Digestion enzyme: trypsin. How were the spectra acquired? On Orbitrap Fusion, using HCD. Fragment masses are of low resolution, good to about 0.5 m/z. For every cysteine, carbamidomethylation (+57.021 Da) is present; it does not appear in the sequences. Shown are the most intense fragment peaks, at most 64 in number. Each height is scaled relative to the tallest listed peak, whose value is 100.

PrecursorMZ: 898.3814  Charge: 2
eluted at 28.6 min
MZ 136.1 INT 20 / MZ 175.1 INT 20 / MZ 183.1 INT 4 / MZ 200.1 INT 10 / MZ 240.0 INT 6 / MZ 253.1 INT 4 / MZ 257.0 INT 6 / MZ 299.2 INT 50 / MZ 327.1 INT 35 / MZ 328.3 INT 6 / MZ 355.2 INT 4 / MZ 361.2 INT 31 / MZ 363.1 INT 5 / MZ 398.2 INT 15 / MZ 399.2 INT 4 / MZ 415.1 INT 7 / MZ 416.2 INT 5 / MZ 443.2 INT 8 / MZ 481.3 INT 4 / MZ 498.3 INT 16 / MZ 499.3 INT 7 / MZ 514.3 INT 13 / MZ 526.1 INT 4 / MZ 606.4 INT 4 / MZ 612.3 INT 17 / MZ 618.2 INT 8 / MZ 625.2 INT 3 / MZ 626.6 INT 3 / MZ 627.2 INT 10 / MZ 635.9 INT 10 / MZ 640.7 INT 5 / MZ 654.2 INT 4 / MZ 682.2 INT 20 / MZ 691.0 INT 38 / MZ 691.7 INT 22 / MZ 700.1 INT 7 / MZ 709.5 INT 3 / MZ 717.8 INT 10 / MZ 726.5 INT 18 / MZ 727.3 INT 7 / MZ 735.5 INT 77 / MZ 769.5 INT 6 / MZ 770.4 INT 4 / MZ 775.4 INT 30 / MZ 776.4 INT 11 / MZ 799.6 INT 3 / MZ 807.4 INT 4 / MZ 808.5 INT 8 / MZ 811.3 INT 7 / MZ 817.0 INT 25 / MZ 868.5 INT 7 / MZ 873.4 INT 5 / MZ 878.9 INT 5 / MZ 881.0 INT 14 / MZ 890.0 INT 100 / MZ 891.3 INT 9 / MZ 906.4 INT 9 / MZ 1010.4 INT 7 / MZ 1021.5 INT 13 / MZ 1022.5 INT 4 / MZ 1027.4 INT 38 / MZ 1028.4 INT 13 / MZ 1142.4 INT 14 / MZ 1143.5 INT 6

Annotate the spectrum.
y1 +R (175.1); y2 +W (361.2); y3 +H (498.3); y4 +N (612.3); y5 +Y (775.4); y7 +HD (1027.4); y7++ (514.3); y8 +D (1142.4); y9++ +Q (635.9); y11++ +AQ (735.5); y12++ +Y (817.0); b2 +YY (327.1); b3 +A (398.2); b4 +Q (526.1); b5 +Q (654.2); b7 +DH (906.4); b8 +D (1021.5); y3-NH3 (481.3); y6-NH3 (873.4); y7-NH3 (1010.4); y10-H2O++ (691.0); y11-H2O++ (726.5); a2 (299.2); b3 isotope (399.2); y3 isotope (499.3); y5 isotope (776.4); b8 isotope (1022.5); y7 isotope (1028.4); y8 isotope (1143.5)

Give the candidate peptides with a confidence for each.
1. YYAQQDHDYNHWR (confident)

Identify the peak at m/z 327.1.
It is b2 at m/z 327.1: the first 2 residues (YY), charge 1+.